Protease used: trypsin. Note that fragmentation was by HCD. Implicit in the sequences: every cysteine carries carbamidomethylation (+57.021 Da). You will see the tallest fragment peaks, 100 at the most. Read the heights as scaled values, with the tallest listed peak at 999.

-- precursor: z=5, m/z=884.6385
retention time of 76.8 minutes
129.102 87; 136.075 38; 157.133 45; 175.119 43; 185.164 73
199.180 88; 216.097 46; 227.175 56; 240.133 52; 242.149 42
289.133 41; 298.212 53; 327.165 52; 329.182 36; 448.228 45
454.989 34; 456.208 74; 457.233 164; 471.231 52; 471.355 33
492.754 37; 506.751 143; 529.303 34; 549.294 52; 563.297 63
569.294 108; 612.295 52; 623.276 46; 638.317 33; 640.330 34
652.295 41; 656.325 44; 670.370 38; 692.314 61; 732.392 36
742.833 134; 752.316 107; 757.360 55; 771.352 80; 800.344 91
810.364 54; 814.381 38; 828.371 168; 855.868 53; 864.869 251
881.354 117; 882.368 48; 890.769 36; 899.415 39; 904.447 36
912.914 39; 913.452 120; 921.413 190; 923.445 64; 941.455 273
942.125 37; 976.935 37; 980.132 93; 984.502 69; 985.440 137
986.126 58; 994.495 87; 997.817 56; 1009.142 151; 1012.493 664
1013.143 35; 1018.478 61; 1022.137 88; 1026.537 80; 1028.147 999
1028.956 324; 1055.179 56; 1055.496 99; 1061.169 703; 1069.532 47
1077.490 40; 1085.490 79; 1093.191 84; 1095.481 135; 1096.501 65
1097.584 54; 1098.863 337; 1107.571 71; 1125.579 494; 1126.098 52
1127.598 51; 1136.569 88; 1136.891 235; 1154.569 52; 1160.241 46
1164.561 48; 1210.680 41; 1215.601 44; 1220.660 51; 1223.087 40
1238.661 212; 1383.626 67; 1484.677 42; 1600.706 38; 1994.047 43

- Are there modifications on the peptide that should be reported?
  Yes. To be listed: cyclisation to pyroglutamate on the N-terminus.

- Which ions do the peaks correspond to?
  129.102 = y1-18 | 199.180 = internal IL-28 | 216.097 = internal SQ | 227.175 = internal IL | 240.133 = b2 | 242.149 = internal QL | 289.133 = internal CK | 298.212 = internal IAI | 327.165 = b3 | 329.182 = internal ISQ | 456.208 = b4 | 471.231 = b9^2+ | 506.751 = b10^2+ | 563.297 = b11^2+ | 569.294 = b5 | 612.295 = y9^2+ | 623.276 = y4 | 638.317 = b6-18 | 656.325 = b6 | 692.314 = y10^2+ | 732.392 = b15-18^2+ | 742.833 = y11^2+ | 752.316 = y5 | 771.352 = b7 | 800.344 = y12^2+ | 810.364 = b8-18 | 828.371 = b8 | 855.868 = y13-18^2+ | 864.869 = y13^2+ | 881.354 = y6 | 921.413 = y14^2+ | 923.445 = b9-18 | 941.455 = b9 | 942.125 = y23^3+ | 976.935 = y15-17^2+ | 980.132 = y24^3+ | 984.502 = a10 | 985.440 = y15^2+ | 1009.142 = y25^3+ | 1012.493 = b10 | 1028.147 = y26^3+ | 1028.956 = y16^2+ | 1061.169 = y27^3+ | 1077.490 = y8-18 | 1085.490 = y17^2+ | 1095.481 = y8 | 1097.584 = a11 | 1098.863 = y28^3+ | 1107.571 = b11-18 | 1125.579 = b11 | 1136.569 = y29^3+ | 1160.241 = y30^3+ | 1220.660 = b12-18 | 1238.661 = b12 | 1383.626 = y10 | 1484.677 = y11

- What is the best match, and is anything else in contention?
  (pyro)-QKSELSDGIAILVGSNDRVQGVISQLEDTCKTIEECCRK (confidence 99%)

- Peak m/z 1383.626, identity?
  It is y10 at m/z 1383.626: the last 10 residues (CKTIEECCRK), charge 1+.

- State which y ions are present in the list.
  y4, y5, y6, y8, y9, y10, y11, y12, y13, y14, y15, y16, y17, y23, y24, y25, y26, y27, y28, y29 and y30.

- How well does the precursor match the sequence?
  The expected m/z is 884.6376, making the error +1.0 ppm.